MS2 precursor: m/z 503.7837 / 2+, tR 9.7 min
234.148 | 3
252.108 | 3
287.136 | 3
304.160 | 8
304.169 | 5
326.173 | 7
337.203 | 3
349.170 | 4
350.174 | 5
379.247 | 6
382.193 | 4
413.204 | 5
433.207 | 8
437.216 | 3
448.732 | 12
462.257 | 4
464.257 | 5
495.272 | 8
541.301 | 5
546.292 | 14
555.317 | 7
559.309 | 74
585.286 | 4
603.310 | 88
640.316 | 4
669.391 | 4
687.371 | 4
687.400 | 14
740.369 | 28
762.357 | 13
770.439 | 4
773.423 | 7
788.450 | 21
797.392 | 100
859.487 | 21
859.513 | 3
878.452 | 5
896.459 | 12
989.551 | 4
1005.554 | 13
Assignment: FATKPIDSK
Reliability: 0.99
Mods: none; Molecular formula: C46H75N11O14; Monoisotopic mass: 1005.5495 Da; Mass error: +3.3 ppm; Order not fixed by the main ion series: S8-K9
Peak assignments: 559.31 = y5; 788.45 = y7; 859.49 = y8; 687.40 = y6; 495.27 = parent-NH3++; 326.17 = int(PID); 773.42 = b7; 541.30 = y5-H2O; 413.20 = int(PIDS); 462.26 = y4; 349.17 = y3; 770.44 = y7-H2O; 669.39 = y6-H2O; 234.15 = y2

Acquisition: Sample from Adineta vaga. Conditions of this sample: material: whole animal soluble protein extract. The peptides come from proteins digested with trypsin. Data acquired on timsTOF Pro.